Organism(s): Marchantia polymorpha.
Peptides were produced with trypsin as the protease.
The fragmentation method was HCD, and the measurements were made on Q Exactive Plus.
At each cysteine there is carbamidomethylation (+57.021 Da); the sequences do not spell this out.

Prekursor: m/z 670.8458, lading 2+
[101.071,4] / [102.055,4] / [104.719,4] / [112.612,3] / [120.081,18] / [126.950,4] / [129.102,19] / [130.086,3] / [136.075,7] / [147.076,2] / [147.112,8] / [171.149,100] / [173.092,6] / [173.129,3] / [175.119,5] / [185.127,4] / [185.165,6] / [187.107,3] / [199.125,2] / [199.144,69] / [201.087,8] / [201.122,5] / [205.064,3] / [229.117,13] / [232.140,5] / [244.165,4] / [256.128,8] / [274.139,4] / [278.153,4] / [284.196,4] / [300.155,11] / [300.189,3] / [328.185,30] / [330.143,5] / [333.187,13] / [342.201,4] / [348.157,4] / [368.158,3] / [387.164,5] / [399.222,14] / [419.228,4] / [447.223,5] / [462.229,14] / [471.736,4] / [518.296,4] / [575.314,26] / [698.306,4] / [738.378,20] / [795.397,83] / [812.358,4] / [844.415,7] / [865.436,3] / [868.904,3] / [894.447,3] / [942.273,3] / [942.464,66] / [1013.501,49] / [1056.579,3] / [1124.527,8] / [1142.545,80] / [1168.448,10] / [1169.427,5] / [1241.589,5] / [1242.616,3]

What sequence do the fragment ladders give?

The precursor ion (m/z 670.8458, charge 2+) has a neutral mass of 1339.677 Da.

Reading from the C-terminal end, the y series starts at water plus a proton (19.018):
y1 175.119: +156.101 = R
y2 232.140: +57.021 = G
y3 333.187: +101.047 = T
y4 462.229: +129.042 = E
y5 575.314: +113.085 = L/I
y6 738.378: +163.064 = Y
y7 795.397: +57.019 = G
y8 942.464: +147.067 = F
y9 1013.501: +71.037 = A
y10 1142.545: +129.044 = E
The gap from the last y ion to the whole peptide (MH+) is 198.14, which corresponds to a gap consistent with V + V

b-ion series, N-terminus onward, starting at 1.007 (a proton):
b2 199.144: +198.137 = a gap consistent with V + V
b3 328.185: +129.041 = E
b4 399.222: +71.037 = A

Combined: (198.137 Da)EAFGYLETGR. These steps give only the mass of each gap. Any L could be I.

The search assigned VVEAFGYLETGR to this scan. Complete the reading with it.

- VV: calculated 198.137, observed 198.137
The whole peptide comes to 1339.677 Da, against 1339.677 measured.

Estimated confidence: 99%
Fragment matches: imm(E) at 102.055, imm(F) at 120.081, imm(Y) at 136.075, a2 at 171.149, internal EA-CO at 173.092, y1 at 175.119, b2 at 199.144, internal EA at 201.087, internal VE-CO at 201.122, internal VE at 229.117, y2 at 232.140, internal VEA at 300.155, a3 at 300.189, b3 at 328.185, internal EAF-H2O at 330.143, y3 at 333.187, internal EAF at 348.157, internal FGY at 368.158, b4 at 399.222, internal VEAF at 447.223, y4 at 462.229, y8²⁺ at 471.736, y5 at 575.314, y6 at 738.378, y7 at 795.397, y8 at 942.464, y9 at 1013.501, y10-H2O at 1124.527, y10 at 1142.545